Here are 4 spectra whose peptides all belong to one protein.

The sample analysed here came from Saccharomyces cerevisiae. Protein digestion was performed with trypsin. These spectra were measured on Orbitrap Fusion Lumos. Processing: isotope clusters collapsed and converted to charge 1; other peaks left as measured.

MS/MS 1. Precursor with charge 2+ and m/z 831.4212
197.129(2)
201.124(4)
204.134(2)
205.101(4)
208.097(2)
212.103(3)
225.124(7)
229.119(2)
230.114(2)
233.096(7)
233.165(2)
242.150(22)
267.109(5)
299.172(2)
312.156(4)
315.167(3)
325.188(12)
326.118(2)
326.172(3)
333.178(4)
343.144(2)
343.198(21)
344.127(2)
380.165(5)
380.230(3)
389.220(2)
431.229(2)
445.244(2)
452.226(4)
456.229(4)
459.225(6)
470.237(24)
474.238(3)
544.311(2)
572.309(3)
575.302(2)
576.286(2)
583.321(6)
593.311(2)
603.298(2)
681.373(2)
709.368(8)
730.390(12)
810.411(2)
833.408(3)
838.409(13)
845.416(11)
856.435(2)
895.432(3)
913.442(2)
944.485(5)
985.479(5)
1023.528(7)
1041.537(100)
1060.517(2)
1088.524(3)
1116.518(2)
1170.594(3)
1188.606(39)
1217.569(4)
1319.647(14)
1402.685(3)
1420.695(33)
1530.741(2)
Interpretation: LQTMFPVDFIHEGK
ID confidence: 99%
Also possible: none in contention
Assigned peaks:
197.129(2) internal-PV
201.124(4) unassigned
204.134(2) y2
205.101(4) internal-TM-CO
208.097(2) unassigned
212.103(3) internal-QT-H2O
225.124(7) b2-NH3
229.119(2) unassigned
230.114(2) internal-QT
233.096(7) internal-TM
233.165(2) unassigned
242.150(22) b2
267.109(5) internal-HE
299.172(2) unassigned
312.156(4) internal-PVD
315.167(3) y3-H2O
325.188(12) b3-H2O
326.118(2) unassigned
326.172(3) b3-NH3
333.178(4) y3
343.144(2) unassigned
343.198(21) b3
344.127(2) unassigned
380.165(5) internal-TMF
380.230(3) unassigned
389.220(2) unassigned
431.229(2) unassigned
445.244(2) unassigned
452.226(4) y4-H2O
456.229(4) b4-H2O
459.225(6) internal-FPVD
470.237(24) y4
474.238(3) b4
544.311(2) unassigned
572.309(3) internal-PVDFI
575.302(2) unassigned
576.286(2) unassigned
583.321(6) y5
593.311(2) unassigned
603.298(2) b5-H2O
681.373(2) unassigned
709.368(8) internal-PVDFIH
730.390(12) y6
810.411(2) unassigned
833.408(3) unassigned
838.409(13) unassigned
845.416(11) y7
856.435(2) unassigned
895.432(3) unassigned
913.442(2) unassigned
944.485(5) y8
985.479(5) unassigned
1023.528(7) y9-H2O
1041.537(100) y9
1060.517(2) unassigned
1088.524(3) unassigned
1116.518(2) unassigned
1170.594(3) y10-H2O
1188.606(39) y10
1217.569(4) unassigned
1319.647(14) y11
1402.685(3) y12-H2O
1420.695(33) y12
1530.741(2) y13-H2O

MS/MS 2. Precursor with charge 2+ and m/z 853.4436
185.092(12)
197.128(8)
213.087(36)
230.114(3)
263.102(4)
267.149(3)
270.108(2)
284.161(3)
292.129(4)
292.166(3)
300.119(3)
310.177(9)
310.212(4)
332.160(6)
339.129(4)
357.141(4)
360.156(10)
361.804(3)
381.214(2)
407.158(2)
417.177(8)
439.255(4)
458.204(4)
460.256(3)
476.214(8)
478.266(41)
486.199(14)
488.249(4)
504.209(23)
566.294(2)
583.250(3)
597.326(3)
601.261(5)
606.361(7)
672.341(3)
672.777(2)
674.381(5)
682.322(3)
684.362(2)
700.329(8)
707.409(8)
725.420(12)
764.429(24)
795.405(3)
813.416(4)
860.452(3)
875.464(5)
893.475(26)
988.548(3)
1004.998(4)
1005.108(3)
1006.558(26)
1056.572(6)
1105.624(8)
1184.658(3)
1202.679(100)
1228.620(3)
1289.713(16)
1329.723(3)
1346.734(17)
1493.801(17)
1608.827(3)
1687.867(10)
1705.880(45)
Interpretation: PDFGSPVIEGTKPAYK
ID confidence: 99%
Also possible: none in contention
Assigned peaks:
185.092(12) a2
197.128(8) internal-PV
213.087(36) b2
230.114(3) unassigned
263.102(4) internal-DF
267.149(3) unassigned
270.108(2) unassigned
284.161(3) internal-SPV
292.129(4) internal-FGS
292.166(3) y2-H2O
300.119(3) unassigned
310.177(9) y2
310.212(4) internal-PVI
332.160(6) a3
339.129(4) unassigned
357.141(4) unassigned
360.156(10) b3
361.804(3) unassigned
381.214(2) y3
407.158(2) internal-DFGS
417.177(8) b4
439.255(4) internal-PVIE
458.204(4) unassigned
460.256(3) y4-H2O
476.214(8) a5
478.266(41) y4
486.199(14) b5-H2O
488.249(4) unassigned
504.209(23) b5
566.294(2) unassigned
583.250(3) b6-H2O
597.326(3) internal-PVIEGT
601.261(5) b6
606.361(7) y5
672.341(3) unassigned
672.777(2) unassigned
674.381(5) unassigned
682.322(3) b7-H2O
684.362(2) unassigned
700.329(8) b7
707.409(8) y6
725.420(12) unassigned
764.429(24) y7
795.405(3) b8-H2O
813.416(4) b8
860.452(3) unassigned
875.464(5) y8-H2O
893.475(26) y8
988.548(3) y9-H2O
1004.998(4) unassigned
1005.108(3) unassigned
1006.558(26) y9
1056.572(6) unassigned
1105.624(8) y10
1184.658(3) y11-H2O
1202.679(100) y11
1228.620(3) b12
1289.713(16) y12
1329.723(3) unassigned
1346.734(17) y13
1493.801(17) y14
1608.827(3) y15
1687.867(10) unassigned
1705.880(45) parent

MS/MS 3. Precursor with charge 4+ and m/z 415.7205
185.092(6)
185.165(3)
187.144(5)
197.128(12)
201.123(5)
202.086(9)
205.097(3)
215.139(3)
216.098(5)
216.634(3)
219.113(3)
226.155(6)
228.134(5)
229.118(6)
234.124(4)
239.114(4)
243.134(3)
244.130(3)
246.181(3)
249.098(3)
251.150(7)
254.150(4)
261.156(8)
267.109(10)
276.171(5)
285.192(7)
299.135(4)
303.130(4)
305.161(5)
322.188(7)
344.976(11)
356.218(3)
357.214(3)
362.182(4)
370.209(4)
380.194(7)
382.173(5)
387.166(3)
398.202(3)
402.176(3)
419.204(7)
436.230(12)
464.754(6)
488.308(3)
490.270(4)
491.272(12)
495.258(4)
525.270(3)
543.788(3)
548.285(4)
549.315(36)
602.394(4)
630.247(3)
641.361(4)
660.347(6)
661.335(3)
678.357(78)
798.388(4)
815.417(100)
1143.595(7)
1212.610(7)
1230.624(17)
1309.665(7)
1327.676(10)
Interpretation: GFKPSGGTLHELNFR
ID confidence: 99%
Also possible: none in contention
Assigned peaks:
185.092(6) internal-PS
185.165(3) unassigned
187.144(5) internal-TL-CO
197.128(12) internal-TL-H2O
201.123(5) unassigned
202.086(9) unassigned
205.097(3) b2
215.139(3) internal-TL
216.098(5) internal-GGT
216.634(3) unassigned
219.113(3) unassigned
226.155(6) internal-KP
228.134(5) internal-LN
229.118(6) unassigned
234.124(4) unassigned
239.114(4) internal-HE-CO
243.134(3) internal-EL
244.130(3) unassigned
246.181(3) unassigned
249.098(3) internal-HE-H2O
251.150(7) internal-LH
254.150(4) unassigned
261.156(8) unassigned
267.109(10) internal-HE
276.171(5) internal-FK
285.192(7) unassigned
299.135(4) internal-PSGG
303.130(4) internal-SGGT
305.161(5) y2-NH3
322.188(7) y2
344.976(11) unassigned
356.218(3) unassigned
357.214(3) unassigned
362.182(4) internal-LHE-H2O
370.209(4) internal-KPSG
380.194(7) internal-LHE
382.173(5) unassigned
387.166(3) unassigned
398.202(3) unassigned
402.176(3) unassigned
419.204(7) y3-NH3
436.230(12) y3
464.754(6) y7++
488.308(3) unassigned
490.270(4) unassigned
491.272(12) unassigned
495.258(4) unassigned
525.270(3) unassigned
543.788(3) y9++
548.285(4) unassigned
549.315(36) y4
602.394(4) unassigned
630.247(3) unassigned
641.361(4) unassigned
660.347(6) y5-H2O
661.335(3) y5-NH3
678.357(78) y5
798.388(4) y6-NH3
815.417(100) y6
1143.595(7) y10
1212.610(7) y11-H2O
1230.624(17) y11
1309.665(7) y12-H2O
1327.676(10) y12

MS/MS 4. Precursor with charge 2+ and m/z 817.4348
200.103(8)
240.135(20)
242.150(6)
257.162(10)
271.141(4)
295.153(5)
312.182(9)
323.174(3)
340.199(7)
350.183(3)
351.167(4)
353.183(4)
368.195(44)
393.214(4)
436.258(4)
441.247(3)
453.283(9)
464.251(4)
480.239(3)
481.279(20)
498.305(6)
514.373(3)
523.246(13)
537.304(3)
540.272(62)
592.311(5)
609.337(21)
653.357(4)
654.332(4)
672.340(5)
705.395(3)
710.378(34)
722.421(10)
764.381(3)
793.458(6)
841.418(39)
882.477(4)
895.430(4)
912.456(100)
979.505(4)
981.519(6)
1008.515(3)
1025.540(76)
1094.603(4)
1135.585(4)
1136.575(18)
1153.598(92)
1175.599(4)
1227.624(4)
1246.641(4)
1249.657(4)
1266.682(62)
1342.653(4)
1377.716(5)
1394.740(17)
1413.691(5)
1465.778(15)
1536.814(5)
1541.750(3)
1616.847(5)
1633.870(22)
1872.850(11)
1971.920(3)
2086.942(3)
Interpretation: PAAQLQIAMGIPMHR
ID confidence: 99%
Also possible: none in contention
Assigned peaks:
200.103(8) internal-AQ
240.135(20) b3
242.150(6) internal-QL
257.162(10) unassigned
271.141(4) internal-AAQ
295.153(5) y2-NH3
312.182(9) y2
323.174(3) unassigned
340.199(7) a4
350.183(3) b4-H2O
351.167(4) b4-NH3
353.183(4) unassigned
368.195(44) b4
393.214(4) unassigned
436.258(4) unassigned
441.247(3) internal-AQLQ
453.283(9) a5
464.251(4) b5-NH3
480.239(3) unassigned
481.279(20) b5
498.305(6) unassigned
514.373(3) unassigned
523.246(13) y4-NH3
537.304(3) unassigned
540.272(62) y4
592.311(5) b6-NH3
609.337(21) b6
653.357(4) y5
654.332(4) unassigned
672.340(5) unassigned
705.395(3) b7-NH3
710.378(34) y6
722.421(10) b7
764.381(3) unassigned
793.458(6) b8
841.418(39) y7
882.477(4) unassigned
895.430(4) y8-NH3
912.456(100) y8
979.505(4) unassigned
981.519(6) b10
1008.515(3) y9-NH3
1025.540(76) y9
1094.603(4) b11
1135.585(4) unassigned
1136.575(18) y10-NH3
1153.598(92) y10
1175.599(4) unassigned
1227.624(4) unassigned
1246.641(4) unassigned
1249.657(4) y11-NH3
1266.682(62) y11
1342.653(4) unassigned
1377.716(5) y12-NH3
1394.740(17) y12
1413.691(5) unassigned
1465.778(15) y13
1536.814(5) y14
1541.750(3) unassigned
1616.847(5) unassigned
1633.870(22) parent
1872.850(11) unassigned
1971.920(3) unassigned
2086.942(3) unassigned

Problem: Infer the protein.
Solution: Acetyl-CoA carboxylase (ACC1, Q00955).